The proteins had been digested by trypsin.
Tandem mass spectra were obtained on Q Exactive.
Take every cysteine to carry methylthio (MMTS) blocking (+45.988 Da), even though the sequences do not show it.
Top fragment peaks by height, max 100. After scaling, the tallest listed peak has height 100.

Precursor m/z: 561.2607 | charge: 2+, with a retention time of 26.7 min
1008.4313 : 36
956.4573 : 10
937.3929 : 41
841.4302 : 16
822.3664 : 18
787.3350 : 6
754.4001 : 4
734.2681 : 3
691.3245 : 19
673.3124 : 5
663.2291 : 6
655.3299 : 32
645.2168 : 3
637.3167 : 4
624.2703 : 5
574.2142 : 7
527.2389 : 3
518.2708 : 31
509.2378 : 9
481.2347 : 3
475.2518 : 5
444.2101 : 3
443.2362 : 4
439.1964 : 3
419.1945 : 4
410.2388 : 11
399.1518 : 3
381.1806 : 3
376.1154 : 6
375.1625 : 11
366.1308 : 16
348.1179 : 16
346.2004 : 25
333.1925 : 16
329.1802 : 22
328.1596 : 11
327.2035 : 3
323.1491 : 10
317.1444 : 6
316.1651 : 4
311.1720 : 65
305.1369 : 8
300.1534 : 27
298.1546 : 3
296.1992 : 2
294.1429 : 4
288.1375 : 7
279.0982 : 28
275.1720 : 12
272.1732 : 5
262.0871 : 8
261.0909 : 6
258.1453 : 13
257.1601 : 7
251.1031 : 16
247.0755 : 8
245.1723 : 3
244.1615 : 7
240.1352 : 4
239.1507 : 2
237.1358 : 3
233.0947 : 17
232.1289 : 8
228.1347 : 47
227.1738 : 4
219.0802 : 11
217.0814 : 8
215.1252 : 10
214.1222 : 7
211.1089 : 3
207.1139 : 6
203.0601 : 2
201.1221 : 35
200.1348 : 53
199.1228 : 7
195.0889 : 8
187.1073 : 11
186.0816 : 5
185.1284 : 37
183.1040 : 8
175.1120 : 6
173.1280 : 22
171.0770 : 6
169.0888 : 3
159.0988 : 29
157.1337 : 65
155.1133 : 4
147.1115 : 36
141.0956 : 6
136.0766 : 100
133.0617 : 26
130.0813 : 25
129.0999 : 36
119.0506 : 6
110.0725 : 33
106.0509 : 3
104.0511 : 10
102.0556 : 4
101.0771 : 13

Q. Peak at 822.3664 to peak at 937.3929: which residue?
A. A difference of 115.0265 is observed; it matches aspartate (D), residue mass 115.0269.

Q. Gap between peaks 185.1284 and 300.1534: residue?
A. The gap is 115.0250, which matches aspartate (D), residue mass 115.0269.

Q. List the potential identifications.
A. IADMESEAQK
Confidence in the match: high, 99%
Also possible: none close

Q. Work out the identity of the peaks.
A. y1 147.11 | y2 275.17 | y4 475.25 | y6 691.32 | y7 822.37 | y8 937.39 | y9 1008.43 | b2 185.13 | b3 300.15 | y2-H2O 257.16 | y2-NH3 258.15 | y3-NH3 329.18 | y6-H2O 673.31 | a2 157.13 | internal DME 376.12 | imm E 102.06 | imm M 104.05

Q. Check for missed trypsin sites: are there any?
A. None were missed.